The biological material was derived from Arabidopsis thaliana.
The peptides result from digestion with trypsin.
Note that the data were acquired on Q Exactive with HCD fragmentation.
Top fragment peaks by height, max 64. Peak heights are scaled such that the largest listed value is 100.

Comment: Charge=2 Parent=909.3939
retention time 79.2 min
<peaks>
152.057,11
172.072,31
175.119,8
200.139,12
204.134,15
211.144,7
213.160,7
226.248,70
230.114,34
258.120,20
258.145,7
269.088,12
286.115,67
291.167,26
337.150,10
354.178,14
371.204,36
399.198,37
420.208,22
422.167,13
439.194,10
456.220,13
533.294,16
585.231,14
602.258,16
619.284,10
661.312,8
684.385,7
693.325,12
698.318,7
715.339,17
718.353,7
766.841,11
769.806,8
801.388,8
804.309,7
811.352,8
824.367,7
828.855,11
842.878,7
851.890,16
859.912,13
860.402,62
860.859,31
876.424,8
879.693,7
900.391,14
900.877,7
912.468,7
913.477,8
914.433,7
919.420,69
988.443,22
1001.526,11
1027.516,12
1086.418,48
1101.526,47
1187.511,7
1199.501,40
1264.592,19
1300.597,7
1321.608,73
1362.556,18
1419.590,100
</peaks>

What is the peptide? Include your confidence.
GNNIGYLS[Phospho]PEC[Carbamidomethyl]IESGK
Confidence: secure, 99%

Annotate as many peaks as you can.
b2 (172.072), y2 (204.134), a3 (258.120), b3-NH3 (269.088), b3 (286.115), y3 (291.167), a4 (371.204), b4 (399.198), y4 (420.208), b5-NH3 (439.194), b5 (456.220), y5 (533.294), b6-NH3 (602.258), b6 (619.284), y12-H3PO4^2+ (661.312), y6 (693.325), b7-NH3 (715.339), y13^2+ (766.841), b8-H3PO4 (801.388), prec-H3PO4^2+ (860.402), prec-H2O^2+ (900.391), prec-NH3^2+ (900.877), y8 (919.420), y9-H3PO4 (988.443), y9 (1086.418), y10-H3PO4 (1101.526), b11-H3PO4 (1187.511), y10 (1199.501), y11-H3PO4 (1264.592), b12-H3PO4 (1300.597), y12-H3PO4 (1321.608), y11 (1362.556), y12 (1419.590)

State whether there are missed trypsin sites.
Missed cleavages: none.

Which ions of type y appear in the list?
y2, y3, y4, y5, y6, y8, y9, y10, y11, y12 and y13.

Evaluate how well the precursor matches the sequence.
Theoretical m/z = 909.3924, thus error = +1.6 ppm.

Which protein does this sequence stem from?
non-specific serine/threonine protein kinase (At1g52540, A0A178W473), residues 202 to 217.